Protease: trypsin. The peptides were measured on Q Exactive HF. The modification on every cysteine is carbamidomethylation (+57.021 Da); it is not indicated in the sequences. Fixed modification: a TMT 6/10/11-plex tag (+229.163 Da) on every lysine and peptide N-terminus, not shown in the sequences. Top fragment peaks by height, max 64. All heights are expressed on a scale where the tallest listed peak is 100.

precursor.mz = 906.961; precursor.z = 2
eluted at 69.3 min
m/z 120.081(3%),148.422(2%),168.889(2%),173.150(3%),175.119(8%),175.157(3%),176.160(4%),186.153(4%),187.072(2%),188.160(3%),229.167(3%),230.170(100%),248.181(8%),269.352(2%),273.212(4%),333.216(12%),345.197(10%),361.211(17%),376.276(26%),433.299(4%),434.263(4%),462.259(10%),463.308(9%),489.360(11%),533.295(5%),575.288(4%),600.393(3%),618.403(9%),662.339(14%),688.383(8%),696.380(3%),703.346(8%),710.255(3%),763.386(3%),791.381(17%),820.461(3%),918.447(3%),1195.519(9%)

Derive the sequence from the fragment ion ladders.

Converting the precursor at m/z 906.961 (2+) to neutral mass gives 1811.907 Da.

y series, read from the C-terminus, starting from water plus a proton (19.018):
y1 376.276: +357.258 = K(+229.16)
y2 489.360: +113.084 = L/I
y3 618.403: +129.043 = E
y5 820.461: +202.058 = a gap that fits A + M, or D + S (order open)
Step from the final y ion to the whole peptide (MH+): 992.45 = a gap of unknown composition

b series, read from the N-terminus, starting from a proton (1.007):
b1 361.211: +360.204 = M with the terminal +229.16
b2 462.259: +101.048 = T
b3 533.295: +71.036 = A
b4 662.339: +129.044 = E
b5 791.381: +129.042 = E
b? 1195.519: +404.138 = a gap of unknown composition
MH+ minus water minus the last b ion: 599.39 = a gap of unknown composition

b 791.381 plus y 820.461 differs from the neutral mass plus two protons by 202.08 = a gap that fits A + M, or T + T (order open)

Sequence with mass gaps: MTAEE{202.08}{202.058}ELK. Leu and Ile weigh the same, so both are written L.

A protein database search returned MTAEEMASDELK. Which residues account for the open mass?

202.08 = MA (calculated 202.078)
202.058 = SD (calculated 202.059)
Its calculated mass is 1811.905 Da, and the precursor gives 1811.907.

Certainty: 0.99
Explained peaks: 230.170 = cleaved tag; 333.216 = a1; 361.211 = b1; 376.276 = y1; 434.263 = a2; 462.259 = b2; 489.360 = y2; 533.295 = b3; 600.393 = y3-H2O; 618.403 = y3; 662.339 = b4; 763.386 = a5; 791.381 = b5; 820.461 = y5; 1195.519 = b9